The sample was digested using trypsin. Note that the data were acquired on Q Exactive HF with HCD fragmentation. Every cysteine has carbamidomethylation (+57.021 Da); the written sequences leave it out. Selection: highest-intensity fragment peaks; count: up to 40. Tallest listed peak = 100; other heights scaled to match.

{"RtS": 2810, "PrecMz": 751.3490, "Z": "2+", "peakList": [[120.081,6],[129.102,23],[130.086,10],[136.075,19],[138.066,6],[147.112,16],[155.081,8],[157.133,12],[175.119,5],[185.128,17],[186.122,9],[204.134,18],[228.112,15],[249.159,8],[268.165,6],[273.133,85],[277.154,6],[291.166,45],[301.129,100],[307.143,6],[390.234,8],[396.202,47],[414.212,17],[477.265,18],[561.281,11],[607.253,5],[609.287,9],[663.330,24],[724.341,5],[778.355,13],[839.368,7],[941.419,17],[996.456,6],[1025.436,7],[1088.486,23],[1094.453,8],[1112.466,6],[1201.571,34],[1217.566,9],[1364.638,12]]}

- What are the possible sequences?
  HYLFYDGESVSGK (0.99)

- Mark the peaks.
  120.081 is imm(F), 129.102 is y1-H2O, 130.086 is y1-NH3, 136.075 is imm(Y), 147.112 is y1, 186.122 is y2-H2O, 204.134 is y2, 249.159 is YL-CO internal, 273.133 is a2, 277.154 is YL internal, 291.166 is y3, 301.129 is b2, 390.234 is y4, 396.202 is b3-H2O, 414.212 is b3, 477.265 is y5, 561.281 is b4, 663.330 is y7, 724.341 is b5, 778.355 is y8, 839.368 is b6, 941.419 is y9, 1025.436 is b8, 1088.486 is y10, 1094.453 is b9-H2O, 1112.466 is b9, 1201.571 is y11, 1364.638 is y12

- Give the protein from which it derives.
  Vacuolar protein sorting-associated protein 26A (Vps26a, P40336), residues 39 to 51.

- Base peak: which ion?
  mz=301.129; ion=b2; description=the first 2 residues (HY), charge 1+

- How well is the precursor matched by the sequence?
  Since the calculated m/z is 751.3515, the error works out to -3.4 ppm.

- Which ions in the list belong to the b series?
  b2, b3, b4, b5, b6, b8 and b9.